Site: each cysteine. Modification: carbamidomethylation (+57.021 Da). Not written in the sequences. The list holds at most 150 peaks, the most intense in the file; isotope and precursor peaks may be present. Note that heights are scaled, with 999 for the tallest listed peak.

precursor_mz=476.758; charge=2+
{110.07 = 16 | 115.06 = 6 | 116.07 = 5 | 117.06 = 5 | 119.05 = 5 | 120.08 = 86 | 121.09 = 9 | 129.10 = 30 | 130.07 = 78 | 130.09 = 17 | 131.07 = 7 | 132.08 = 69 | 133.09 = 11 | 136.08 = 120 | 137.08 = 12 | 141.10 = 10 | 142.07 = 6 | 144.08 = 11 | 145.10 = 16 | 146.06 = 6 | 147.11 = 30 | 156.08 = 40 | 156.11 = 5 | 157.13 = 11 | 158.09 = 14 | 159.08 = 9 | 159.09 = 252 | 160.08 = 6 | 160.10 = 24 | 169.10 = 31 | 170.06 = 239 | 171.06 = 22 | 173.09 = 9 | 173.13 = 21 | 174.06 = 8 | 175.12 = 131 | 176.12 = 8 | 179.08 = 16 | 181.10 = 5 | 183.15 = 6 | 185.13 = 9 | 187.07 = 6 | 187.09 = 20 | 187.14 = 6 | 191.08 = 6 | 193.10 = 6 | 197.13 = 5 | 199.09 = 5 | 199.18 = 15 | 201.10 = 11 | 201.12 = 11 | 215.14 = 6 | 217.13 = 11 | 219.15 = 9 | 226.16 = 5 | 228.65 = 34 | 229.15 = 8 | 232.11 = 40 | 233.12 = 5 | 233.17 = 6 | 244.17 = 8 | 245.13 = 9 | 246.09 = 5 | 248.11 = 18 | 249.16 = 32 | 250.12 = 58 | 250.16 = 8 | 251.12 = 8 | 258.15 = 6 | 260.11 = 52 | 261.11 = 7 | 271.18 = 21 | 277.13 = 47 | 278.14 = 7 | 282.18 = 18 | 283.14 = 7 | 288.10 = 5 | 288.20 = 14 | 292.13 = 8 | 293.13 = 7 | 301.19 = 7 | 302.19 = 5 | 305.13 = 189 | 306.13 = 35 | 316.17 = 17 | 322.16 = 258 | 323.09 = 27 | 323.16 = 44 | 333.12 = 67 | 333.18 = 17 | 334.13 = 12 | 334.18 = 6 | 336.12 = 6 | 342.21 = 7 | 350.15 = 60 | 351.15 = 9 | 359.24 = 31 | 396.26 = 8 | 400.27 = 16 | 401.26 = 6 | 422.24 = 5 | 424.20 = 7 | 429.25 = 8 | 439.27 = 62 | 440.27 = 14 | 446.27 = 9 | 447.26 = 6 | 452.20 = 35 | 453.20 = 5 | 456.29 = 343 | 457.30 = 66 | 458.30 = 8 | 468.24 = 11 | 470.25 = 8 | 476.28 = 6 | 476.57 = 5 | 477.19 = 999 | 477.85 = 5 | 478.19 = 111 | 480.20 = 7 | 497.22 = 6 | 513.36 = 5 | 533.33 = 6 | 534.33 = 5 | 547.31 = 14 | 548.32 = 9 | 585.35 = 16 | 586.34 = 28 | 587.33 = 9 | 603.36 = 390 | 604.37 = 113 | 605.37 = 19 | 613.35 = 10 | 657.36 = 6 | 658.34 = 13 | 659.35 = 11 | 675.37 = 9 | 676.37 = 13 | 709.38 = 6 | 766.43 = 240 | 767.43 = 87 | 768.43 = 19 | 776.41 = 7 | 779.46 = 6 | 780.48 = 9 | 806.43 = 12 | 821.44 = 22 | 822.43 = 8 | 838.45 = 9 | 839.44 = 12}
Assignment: WYFPAIR
Confidence in the match: very strong
Not ruled out: none close
Modified residues: none
Explained intensity: 47%
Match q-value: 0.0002
Residues the ladder does not order: none
Ion assignments: y5 603.36; y4 456.29; a2 322.16; imm W 159.09; y6 766.43; y1 175.12; imm Y 136.08; y5 isotope 604.37; y6 isotope 767.43; imm F 120.08; y4 isotope 457.30; y4-NH3 439.27; b2 350.15; a2 isotope 323.16; y4++ 228.65; internal-PA 169.10; y3 359.24; y5-NH3 586.34; imm W isotope 160.10; y2-NH3 271.18; y5 2nd isotope 605.37; y6 2nd isotope 768.43; internal-PAI 282.18; internal-FPA 316.17; y2 288.20; y4-NH3 isotope 440.27; y1-NH3 158.09; imm Y isotope 137.08; parent-NH3++ 468.24; internal-AI-CO 157.13; internal-FP-CO 217.13; internal-PA-CO 141.10; imm F isotope 121.09; internal-FP 245.13; internal-AI 185.13; b2 isotope 351.15; y4 2nd isotope 458.30; y1 isotope 176.12; internal-FPAI 429.25; y4++ isotope 229.15; y3-NH3 342.21; b3 497.22; y5++ 302.19

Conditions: Protease used: trypsin. The measurements used Q Exactive HF-X as the mass spectrometer and HCD for fragmentation.